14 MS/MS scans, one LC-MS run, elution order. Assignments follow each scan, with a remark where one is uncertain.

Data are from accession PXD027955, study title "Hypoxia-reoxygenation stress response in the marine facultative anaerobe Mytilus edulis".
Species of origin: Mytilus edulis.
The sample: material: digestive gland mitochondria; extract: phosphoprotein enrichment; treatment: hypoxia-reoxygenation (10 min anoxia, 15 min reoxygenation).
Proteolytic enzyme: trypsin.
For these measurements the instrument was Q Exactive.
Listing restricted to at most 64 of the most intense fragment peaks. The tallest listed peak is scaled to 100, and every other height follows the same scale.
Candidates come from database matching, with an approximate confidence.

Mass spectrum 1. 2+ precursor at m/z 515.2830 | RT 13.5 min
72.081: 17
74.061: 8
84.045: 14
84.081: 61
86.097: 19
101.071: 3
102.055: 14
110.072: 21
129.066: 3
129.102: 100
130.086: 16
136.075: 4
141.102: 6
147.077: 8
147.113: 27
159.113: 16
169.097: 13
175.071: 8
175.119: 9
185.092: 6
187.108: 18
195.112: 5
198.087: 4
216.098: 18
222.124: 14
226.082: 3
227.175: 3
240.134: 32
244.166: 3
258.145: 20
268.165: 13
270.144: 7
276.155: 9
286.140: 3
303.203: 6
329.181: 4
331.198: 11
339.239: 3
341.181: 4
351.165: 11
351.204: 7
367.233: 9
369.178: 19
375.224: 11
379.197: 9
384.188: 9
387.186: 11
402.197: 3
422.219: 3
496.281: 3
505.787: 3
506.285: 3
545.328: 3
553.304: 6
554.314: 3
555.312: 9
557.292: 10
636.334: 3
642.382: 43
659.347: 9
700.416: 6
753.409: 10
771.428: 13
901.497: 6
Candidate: EKEPAVVEK as its M+1 isotope (high, 99%)
Chemical formula: C45H77N11O16; Monoisotopic mass: 1027.5550 Da; Residues whose order the peaks leave open: E1-K2, A5-V6
Annotation:
m/z 147.11: y1
m/z 276.16: y2
m/z 375.22: y3
m/z 545.33: y5
m/z 642.38: y6
m/z 771.43: y7
m/z 258.15: b2
m/z 387.19: b3
m/z 753.41: b7
m/z 129.10: y1-H2O
m/z 130.09: y1-NH3
m/z 240.13: b2-H2O
m/z 369.18: b3-H2O
m/z 636.33: b6-H2O
m/z 102.06: a1
m/z 505.79: precursor-H2O++
m/z 268.17: internal-PAV
m/z 367.23: internal-PAVV
m/z 72.08: V immonium
m/z 84.05: E-H2O immonium
m/z 84.08: K-NH3 immonium
m/z 506.29: precursor-H2O++ M+1

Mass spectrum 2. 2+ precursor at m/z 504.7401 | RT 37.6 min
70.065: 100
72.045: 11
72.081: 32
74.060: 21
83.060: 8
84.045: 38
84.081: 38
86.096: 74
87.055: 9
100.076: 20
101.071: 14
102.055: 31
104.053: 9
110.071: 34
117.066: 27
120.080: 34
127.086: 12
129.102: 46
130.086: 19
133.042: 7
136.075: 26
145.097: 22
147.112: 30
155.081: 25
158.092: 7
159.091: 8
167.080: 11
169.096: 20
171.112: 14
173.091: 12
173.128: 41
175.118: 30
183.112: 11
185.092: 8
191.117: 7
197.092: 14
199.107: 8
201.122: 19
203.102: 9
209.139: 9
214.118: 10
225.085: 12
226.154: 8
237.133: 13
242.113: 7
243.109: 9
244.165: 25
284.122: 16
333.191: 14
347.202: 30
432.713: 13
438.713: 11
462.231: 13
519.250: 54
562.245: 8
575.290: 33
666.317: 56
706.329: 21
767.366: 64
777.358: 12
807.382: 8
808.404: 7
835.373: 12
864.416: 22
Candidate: ATEMGGQWK as its M+1 isotope (fairly high, 90%)
Chemical formula: C43H66N12O14S; Monoisotopic mass: 1006.4542 Da; Residues whose order the peaks leave open: A1-T2, G5-Q7
Annotation:
m/z 147.11: y1
m/z 333.19: y2
m/z 575.29: y5
m/z 706.33: y6
m/z 835.37: y7
m/z 173.09: b2
m/z 129.10: y1-H2O
m/z 130.09: y1-NH3
m/z 155.08: b2-H2O
m/z 284.12: b3-H2O
m/z 145.10: a2
m/z 74.06: T immonium
m/z 84.05: E-H2O immonium
m/z 84.08: K-NH3 immonium
m/z 101.07: Q immonium
m/z 102.06: E immonium
m/z 104.05: M immonium
m/z 159.09: W immonium

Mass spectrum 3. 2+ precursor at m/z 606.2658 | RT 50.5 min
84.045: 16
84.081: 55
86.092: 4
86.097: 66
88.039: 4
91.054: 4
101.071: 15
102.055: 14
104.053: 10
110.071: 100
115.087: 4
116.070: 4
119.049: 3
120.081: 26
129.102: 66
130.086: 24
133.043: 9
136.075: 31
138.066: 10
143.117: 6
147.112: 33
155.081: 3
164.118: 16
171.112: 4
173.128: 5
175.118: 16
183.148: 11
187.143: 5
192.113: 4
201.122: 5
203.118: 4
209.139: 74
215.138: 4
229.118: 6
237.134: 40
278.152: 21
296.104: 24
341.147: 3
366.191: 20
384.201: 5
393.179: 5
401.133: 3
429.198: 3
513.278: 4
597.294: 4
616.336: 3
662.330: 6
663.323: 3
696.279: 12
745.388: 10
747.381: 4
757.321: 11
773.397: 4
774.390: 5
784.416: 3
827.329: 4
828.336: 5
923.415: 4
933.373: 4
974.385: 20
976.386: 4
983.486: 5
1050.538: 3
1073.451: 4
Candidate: HVFMSTDDMK as its M+1 isotope (high, 99%)
Chemical formula: C51H79N13O17S2; Monoisotopic mass: 1209.5158 Da; Residues whose order the peaks leave open: S5-D7
Annotation:
m/z 147.11: y1
m/z 278.15: y2
m/z 393.18: y3
m/z 696.28: y6
m/z 827.33: y7
m/z 974.39: y8
m/z 1073.45: y9
m/z 237.13: b2
m/z 384.20: b3
m/z 933.37: b8
m/z 129.10: y1-H2O
m/z 130.09: y1-NH3
m/z 366.19: b3-H2O
m/z 209.14: a2
m/z 84.08: K-NH3 immonium
m/z 88.04: D immonium
m/z 104.05: M immonium
m/z 110.07: H immonium
m/z 120.08: F immonium
m/z 828.34: y7 M+1

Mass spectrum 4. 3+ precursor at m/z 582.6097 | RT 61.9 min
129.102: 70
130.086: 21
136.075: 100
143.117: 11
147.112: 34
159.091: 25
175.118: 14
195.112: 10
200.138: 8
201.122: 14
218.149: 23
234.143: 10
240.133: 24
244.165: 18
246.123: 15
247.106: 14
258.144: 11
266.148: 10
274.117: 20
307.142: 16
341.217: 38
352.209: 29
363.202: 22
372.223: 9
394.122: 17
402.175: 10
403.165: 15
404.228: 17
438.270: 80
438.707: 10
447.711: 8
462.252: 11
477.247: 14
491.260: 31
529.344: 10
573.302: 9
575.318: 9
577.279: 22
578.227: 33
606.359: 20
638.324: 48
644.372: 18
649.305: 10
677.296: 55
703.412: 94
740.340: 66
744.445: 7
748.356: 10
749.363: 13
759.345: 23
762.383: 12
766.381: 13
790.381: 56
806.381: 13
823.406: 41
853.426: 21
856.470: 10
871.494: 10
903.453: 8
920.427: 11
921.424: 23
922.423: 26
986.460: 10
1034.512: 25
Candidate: KKDEEEYGQFSWAK as its M+1 isotope (high, 99%)
Chemical formula: C79H113N19O26; Monoisotopic mass: 1743.8104 Da; Residues whose order the peaks leave open: none
Annotation:
m/z 147.11: y1
m/z 218.15: y2
m/z 404.23: y3
m/z 491.26: y4
m/z 638.32: y5
m/z 766.38: y6
m/z 823.41: y7
m/z 986.46: y8
m/z 129.10: b2++
m/z 372.22: b3
m/z 759.35: b6
m/z 130.09: y1-NH3
m/z 200.14: y2-H2O
m/z 201.12: y2-NH3
m/z 749.36: y6-NH3
m/z 806.38: y7-NH3
m/z 307.14: b5-NH3++
m/z 136.08: Y immonium
m/z 159.09: W immonium

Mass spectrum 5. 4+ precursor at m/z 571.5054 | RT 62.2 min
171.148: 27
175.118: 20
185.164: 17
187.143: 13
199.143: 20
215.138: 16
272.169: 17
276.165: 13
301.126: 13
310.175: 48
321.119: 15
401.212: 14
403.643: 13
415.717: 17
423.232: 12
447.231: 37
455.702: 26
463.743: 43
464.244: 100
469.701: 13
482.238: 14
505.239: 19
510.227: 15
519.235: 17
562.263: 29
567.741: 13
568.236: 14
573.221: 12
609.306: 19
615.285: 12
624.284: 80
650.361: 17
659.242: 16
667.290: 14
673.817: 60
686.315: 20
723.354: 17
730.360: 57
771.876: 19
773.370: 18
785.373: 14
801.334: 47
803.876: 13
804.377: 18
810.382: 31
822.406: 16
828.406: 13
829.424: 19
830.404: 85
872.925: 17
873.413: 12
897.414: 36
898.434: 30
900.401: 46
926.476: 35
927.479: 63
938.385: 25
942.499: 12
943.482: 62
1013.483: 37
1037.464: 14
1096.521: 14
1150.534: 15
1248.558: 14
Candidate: no confident match

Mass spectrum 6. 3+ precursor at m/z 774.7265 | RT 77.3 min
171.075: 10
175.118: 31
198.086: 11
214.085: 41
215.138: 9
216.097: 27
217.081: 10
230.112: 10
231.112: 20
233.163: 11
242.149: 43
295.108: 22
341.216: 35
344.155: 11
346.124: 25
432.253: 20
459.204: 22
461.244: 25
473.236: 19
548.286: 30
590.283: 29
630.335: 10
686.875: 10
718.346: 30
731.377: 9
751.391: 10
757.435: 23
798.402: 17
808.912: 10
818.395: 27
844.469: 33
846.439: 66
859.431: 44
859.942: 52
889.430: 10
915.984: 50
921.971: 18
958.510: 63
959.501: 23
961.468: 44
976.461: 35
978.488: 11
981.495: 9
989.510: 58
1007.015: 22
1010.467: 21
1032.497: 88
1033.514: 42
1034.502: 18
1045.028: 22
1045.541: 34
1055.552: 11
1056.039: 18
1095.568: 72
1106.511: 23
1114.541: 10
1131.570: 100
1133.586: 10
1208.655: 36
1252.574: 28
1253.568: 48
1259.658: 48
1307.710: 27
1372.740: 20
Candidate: NTQFLTDELKVADKQEATNR as its M+1 isotope (high, 98%)
Chemical formula: C98H161N29O36; Monoisotopic mass: 2320.1659 Da; Residues whose order the peaks leave open: N1-T2, A17-N19
Annotation:
m/z 175.12: y1
m/z 461.24: y4
m/z 590.28: y5
m/z 718.35: y6
m/z 846.44: y7
m/z 961.47: y8
m/z 1032.50: y9
m/z 1131.57: y10
m/z 1259.66: y11
m/z 630.34: y11++
m/z 1372.74: y12
m/z 686.88: y12++
m/z 751.39: y13++
m/z 808.91: y14++
m/z 859.43: y15++
m/z 915.98: y16++
m/z 989.51: y17++
m/z 216.10: b2
m/z 344.16: b3
m/z 1114.54: y10-NH3
m/z 1045.03: y18-NH3++
m/z 1095.57: y19-NH3++
m/z 198.09: b2-H2O
m/z 921.97: b16-H2O++
m/z 215.14: internal-LT
m/z 217.08: internal-TD
m/z 230.11: internal-TQ
m/z 346.12: internal-TDE
m/z 459.20: internal-LTDE

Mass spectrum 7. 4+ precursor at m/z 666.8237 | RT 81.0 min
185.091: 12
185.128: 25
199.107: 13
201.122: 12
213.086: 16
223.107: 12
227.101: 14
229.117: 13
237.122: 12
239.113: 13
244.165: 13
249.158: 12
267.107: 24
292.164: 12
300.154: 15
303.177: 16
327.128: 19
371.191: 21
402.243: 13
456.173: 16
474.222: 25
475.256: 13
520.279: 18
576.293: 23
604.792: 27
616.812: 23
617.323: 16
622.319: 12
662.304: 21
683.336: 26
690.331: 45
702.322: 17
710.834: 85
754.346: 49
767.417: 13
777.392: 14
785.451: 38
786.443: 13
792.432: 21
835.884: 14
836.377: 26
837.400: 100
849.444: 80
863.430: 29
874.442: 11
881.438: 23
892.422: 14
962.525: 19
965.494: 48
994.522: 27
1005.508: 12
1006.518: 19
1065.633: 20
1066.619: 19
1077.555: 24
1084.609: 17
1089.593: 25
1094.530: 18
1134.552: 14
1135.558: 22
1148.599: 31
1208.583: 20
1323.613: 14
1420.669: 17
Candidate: YKVEYPTLYSPDNEKFNC[+71.0371]VQR (fairly high, 90%)
Chemical formula: C120H178N30O37S; Monoisotopic mass: 2663.2690 Da; Residues whose order the peaks leave open: Y1-K2, V3-E4, P6-T7, Q20-R21
Annotation:
m/z 303.18: y2
m/z 402.24: y3
m/z 576.29: y4
m/z 690.33: y5
m/z 837.40: y6
m/z 965.49: y7
m/z 1094.53: y8
m/z 1208.58: y9
m/z 604.79: y9++
m/z 1323.61: y10
m/z 662.30: y10++
m/z 1420.67: y11
m/z 710.83: y11++
m/z 474.22: y11+++
m/z 754.35: y12++
m/z 835.88: y13++
m/z 892.42: y14++
m/z 292.16: b2
m/z 520.28: b4
m/z 683.34: b5
m/z 881.44: b7
m/z 994.52: b8
m/z 702.32: y11-NH3++
m/z 863.43: b7-H2O
m/z 185.09: internal-SP
m/z 199.11: internal-PT
m/z 201.12: internal-VE-CO
m/z 213.09: internal-PD
m/z 229.12: internal-VE
m/z 327.13: internal-PDN
m/z 456.17: internal-PDNE
m/z 475.26: internal-YPTL

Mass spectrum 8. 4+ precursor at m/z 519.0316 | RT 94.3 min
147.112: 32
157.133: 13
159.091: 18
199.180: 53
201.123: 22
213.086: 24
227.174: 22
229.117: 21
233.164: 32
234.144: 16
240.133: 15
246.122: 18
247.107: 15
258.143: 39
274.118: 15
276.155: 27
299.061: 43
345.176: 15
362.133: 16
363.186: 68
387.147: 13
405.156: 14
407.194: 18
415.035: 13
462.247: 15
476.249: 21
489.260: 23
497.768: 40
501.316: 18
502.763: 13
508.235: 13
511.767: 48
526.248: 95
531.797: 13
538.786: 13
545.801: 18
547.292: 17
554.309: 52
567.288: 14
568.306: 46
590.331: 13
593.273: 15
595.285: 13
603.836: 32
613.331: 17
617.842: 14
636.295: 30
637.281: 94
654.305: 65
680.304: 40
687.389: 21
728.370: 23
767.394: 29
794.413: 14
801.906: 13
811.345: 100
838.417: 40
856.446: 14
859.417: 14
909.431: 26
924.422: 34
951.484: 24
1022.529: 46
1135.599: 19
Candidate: LDTQHKDLIAVAIQYSEK as its M+1 isotope (high, 98%)
Chemical formula: C92H150N24O30; Monoisotopic mass: 2071.0950 Da; Residues whose order the peaks leave open: L1-D2, T3-H5, K6-D7, I9-A10
Annotation:
m/z 147.11: y1
m/z 276.16: y2
m/z 363.19: y3
m/z 526.25: y4
m/z 654.31: y5
m/z 767.39: y6
m/z 229.12: b2
m/z 595.29: b5
m/z 838.42: b7
m/z 951.48: b8
m/z 476.25: b8++
m/z 1135.60: b10
m/z 568.31: b10++
m/z 617.84: b11++
m/z 258.14: y2-H2O
m/z 345.18: y3-H2O
m/z 508.24: y4-H2O
m/z 636.30: y5-H2O
m/z 637.28: y5-NH3
m/z 201.12: a2
m/z 567.29: a5
m/z 199.18: internal-LI-CO
m/z 227.17: internal-LI

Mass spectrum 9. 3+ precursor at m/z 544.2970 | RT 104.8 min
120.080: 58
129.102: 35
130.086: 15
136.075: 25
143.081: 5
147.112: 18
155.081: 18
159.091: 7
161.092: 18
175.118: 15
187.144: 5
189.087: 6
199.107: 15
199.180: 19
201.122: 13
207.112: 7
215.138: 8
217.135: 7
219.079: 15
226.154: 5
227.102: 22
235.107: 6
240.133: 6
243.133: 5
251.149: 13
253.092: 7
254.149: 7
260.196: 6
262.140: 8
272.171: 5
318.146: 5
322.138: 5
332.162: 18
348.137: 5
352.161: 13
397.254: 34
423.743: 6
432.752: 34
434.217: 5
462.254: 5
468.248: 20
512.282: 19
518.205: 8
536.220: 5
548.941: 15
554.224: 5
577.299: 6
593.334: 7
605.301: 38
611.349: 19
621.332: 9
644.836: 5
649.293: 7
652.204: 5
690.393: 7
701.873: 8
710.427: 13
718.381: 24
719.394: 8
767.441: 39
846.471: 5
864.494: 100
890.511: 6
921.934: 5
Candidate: TSFSMLVPGVVDHLK as its M+1 isotope (high, 99%)
Chemical formula: C74H120N18O21S; Monoisotopic mass: 1628.8596 Da; Residues whose order the peaks leave open: T1-S2, F3-M5, L6-V7
Annotation:
m/z 147.11: y1
m/z 260.20: y2
m/z 397.25: y3
m/z 512.28: y4
m/z 611.35: y5
m/z 710.43: y6
m/z 767.44: y7
m/z 864.49: y8
m/z 432.75: y8++
m/z 189.09: b2
m/z 554.22: b5
m/z 129.10: y1-H2O
m/z 130.09: y1-NH3
m/z 593.33: y5-H2O
m/z 846.47: y8-H2O
m/z 423.74: y8-H2O++
m/z 318.15: b3-H2O
m/z 536.22: b5-H2O
m/z 649.29: b6-H2O
m/z 161.09: a2
m/z 155.08: internal-PG
m/z 207.11: internal-SF-CO
m/z 219.08: internal-SM
m/z 235.11: internal-SF
m/z 251.15: internal-HL
m/z 253.09: internal-DH
m/z 254.15: internal-VPG
m/z 322.14: internal-SFS
m/z 332.16: internal-SML
m/z 352.16: internal-VDH
m/z 605.30: internal-PGVVDH
m/z 120.08: F immonium

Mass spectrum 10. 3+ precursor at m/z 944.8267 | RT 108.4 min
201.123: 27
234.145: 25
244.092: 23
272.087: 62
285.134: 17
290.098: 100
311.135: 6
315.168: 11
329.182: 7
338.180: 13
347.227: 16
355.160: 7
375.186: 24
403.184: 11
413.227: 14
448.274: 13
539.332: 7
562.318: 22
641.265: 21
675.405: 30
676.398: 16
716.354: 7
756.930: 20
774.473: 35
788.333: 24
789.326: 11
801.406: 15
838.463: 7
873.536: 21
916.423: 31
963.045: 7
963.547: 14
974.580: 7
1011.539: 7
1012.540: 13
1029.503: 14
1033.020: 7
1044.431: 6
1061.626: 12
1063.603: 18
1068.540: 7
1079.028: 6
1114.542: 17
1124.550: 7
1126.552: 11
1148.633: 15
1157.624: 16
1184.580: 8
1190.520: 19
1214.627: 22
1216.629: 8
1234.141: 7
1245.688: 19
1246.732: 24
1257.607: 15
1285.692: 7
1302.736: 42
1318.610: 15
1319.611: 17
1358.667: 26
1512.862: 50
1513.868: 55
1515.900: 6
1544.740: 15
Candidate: SSDIN[+0.9840]GMSLHFKPIGPSSTVVLNTLSK as its M+2 isotope (fairly high, 90%)
Chemical formula: C124H204N32O41S; Monoisotopic mass: 2829.4582 Da; Residues whose order the peaks leave open: S1-D3, N5-L9, H10-F11, P13-I14, S26-K27
Annotation:
m/z 234.15: y2
m/z 347.23: y3
m/z 448.27: y4
m/z 562.32: y5
m/z 675.41: y6
m/z 774.47: y7
m/z 873.54: y8
m/z 974.58: y9
m/z 1061.63: y10
m/z 1148.63: y11
m/z 1245.69: y12
m/z 1302.74: y13
m/z 1512.86: y15
m/z 756.93: y15++
m/z 963.05: y18++
m/z 1214.63: y23++
m/z 290.10: b3
m/z 403.18: b4
m/z 1190.52: b11
m/z 1318.61: b12
m/z 1285.69: y13-NH3
m/z 272.09: b3-H2O
m/z 1126.55: b22-NH3++
m/z 375.19: a4
m/z 201.12: internal-SL
m/z 285.13: internal-HF
m/z 329.18: internal-LNT
m/z 338.18: internal-SLH
m/z 413.23: internal-HFK
m/z 963.55: y18++ M+1
m/z 1319.61: b12 M+1
m/z 1513.87: y15 M+1

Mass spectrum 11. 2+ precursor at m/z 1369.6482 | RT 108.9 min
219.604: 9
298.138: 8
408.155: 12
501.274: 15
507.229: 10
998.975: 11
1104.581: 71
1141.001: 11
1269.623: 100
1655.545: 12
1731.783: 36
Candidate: ESVLPM[+15.9949]YVAPSYDPPIC[+57.0215]SVDQPTR as its M+1 isotope (low, 60%) or anything else (low, 40%)
Annotation:
m/z 501.27: y4
m/z 1269.62: y11
m/z 1731.78: y15
m/z 298.14: b3-H2O
m/z 507.23: internal-PM[+15.9949]YV

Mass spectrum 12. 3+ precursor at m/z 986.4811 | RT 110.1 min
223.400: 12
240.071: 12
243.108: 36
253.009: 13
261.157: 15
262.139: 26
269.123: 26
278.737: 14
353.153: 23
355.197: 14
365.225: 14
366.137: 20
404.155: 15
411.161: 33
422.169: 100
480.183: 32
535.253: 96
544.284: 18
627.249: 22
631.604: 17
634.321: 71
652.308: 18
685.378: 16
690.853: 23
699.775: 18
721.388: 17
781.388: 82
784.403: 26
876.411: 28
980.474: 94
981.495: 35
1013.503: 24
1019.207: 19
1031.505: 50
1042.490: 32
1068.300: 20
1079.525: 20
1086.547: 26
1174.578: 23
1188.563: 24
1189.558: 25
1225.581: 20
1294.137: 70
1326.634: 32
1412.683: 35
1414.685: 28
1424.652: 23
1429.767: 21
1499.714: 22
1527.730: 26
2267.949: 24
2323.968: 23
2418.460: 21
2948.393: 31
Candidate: QGGQGSFLVRPSENSPGNYSLFVLC[+57.0215]DK as its M+1 isotope (low, 55%) or QGGQGSFLVRPSEN[+0.9840]SPGNYSLFVLC[+57.0215]DK (very low, 35%)
A deamidated peptide is hard to tell from a heavier isotope of the unmodified one.
Annotation, taking the likeliest candidate:
m/z 262.14: y2
m/z 422.17: y3
m/z 535.25: y4
m/z 634.32: y5
m/z 781.39: y6
m/z 981.50: y8
m/z 1412.68: y12
m/z 1499.71: y13
m/z 1414.69: y26++
m/z 243.11: b3
m/z 404.16: y3-H2O
m/z 353.15: b4-H2O
m/z 411.16: b5-NH3
m/z 1013.50: b10-NH3
m/z 1326.63: b13-NH3
m/z 1079.53: b21-H2O++
m/z 980.47: precursor-NH3+++
m/z 261.16: internal-FL
m/z 269.12: internal-PGN

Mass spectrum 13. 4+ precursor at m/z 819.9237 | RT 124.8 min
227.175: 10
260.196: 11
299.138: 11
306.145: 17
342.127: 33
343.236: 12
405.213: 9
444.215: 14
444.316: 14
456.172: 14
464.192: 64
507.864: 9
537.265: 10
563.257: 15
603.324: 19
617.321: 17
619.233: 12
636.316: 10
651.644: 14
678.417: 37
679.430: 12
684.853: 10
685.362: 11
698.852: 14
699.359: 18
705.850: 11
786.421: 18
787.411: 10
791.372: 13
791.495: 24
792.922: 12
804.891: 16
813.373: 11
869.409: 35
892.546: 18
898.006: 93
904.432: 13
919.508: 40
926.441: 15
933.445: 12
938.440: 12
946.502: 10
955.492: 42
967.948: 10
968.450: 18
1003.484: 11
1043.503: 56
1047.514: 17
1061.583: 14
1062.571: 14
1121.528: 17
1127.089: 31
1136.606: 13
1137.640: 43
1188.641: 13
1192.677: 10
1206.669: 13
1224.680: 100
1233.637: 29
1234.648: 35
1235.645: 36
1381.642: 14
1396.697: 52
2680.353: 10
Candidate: YYHVKPGQFIYPDENTVSGSTTLFSALLK as its M+1 isotope (high, 98%)
Chemical formula: C153H227N35O45; Monoisotopic mass: 3274.6550 Da; Residues whose order the peaks leave open: Y1-H3, K5-I10, P12-D13, G19-T21, F24-S25, L28-K29
Annotation:
m/z 260.20: y2
m/z 444.32: y4
m/z 678.42: y6
m/z 791.50: y7
m/z 892.55: y8
m/z 1137.64: y11
m/z 1224.68: y12
m/z 464.19: b3
m/z 563.26: b4
m/z 1233.64: b10
m/z 617.32: b10++
m/z 1396.70: b11
m/z 698.85: b11++
m/z 804.89: b13++
m/z 869.41: b14++
m/z 926.44: b15++
m/z 651.64: b16+++
m/z 968.45: b26+++
m/z 1206.67: y12-H2O
m/z 967.95: b16-H2O++
m/z 299.14: a2
m/z 227.18: internal-LL
m/z 306.15: internal-FSA
m/z 342.13: internal-PDE
m/z 456.17: internal-PDEN
m/z 699.36: b11++ M+1
m/z 1234.65: b10 M+1
m/z 1235.65: b10 M+2

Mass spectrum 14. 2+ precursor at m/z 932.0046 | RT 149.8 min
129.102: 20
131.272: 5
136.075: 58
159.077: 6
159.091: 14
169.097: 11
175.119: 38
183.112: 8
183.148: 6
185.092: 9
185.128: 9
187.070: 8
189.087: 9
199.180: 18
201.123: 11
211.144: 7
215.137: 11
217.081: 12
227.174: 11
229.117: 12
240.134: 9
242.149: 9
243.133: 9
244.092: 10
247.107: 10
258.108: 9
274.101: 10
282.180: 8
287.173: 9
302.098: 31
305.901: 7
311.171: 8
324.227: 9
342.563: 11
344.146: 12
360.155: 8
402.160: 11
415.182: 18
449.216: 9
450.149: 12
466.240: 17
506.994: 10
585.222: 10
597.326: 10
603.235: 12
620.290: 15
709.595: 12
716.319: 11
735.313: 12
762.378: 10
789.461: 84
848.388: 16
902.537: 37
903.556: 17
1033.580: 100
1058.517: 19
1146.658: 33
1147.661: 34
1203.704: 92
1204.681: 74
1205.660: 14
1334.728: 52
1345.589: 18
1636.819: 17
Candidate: ILDDAMGIMLPLIYQR as its M+1 isotope (high, 99%)
Chemical formula: C84H140N20O23S2; Monoisotopic mass: 1860.9842 Da; Residues whose order the peaks leave open: D3-A5, P11-I13, Y14-Q15
Annotation:
m/z 175.12: y1
m/z 466.24: y3
m/z 789.46: y6
m/z 902.54: y7
m/z 1033.58: y8
m/z 1146.66: y9
m/z 1203.70: y10
m/z 1334.73: y11
m/z 227.17: b2
m/z 716.32: b7
m/z 449.22: y3-NH3
m/z 199.18: a2
m/z 159.08: internal-DA-CO
m/z 183.15: internal-LP-CO
m/z 187.07: internal-DA
m/z 201.12: internal-LD-CO
m/z 211.14: internal-LP
m/z 229.12: internal-LD
m/z 302.10: internal-DDA
m/z 324.23: internal-LPL
m/z 344.15: internal-LDD
m/z 415.18: internal-LDDA
m/z 136.08: Y immonium
m/z 1147.66: y9 M+1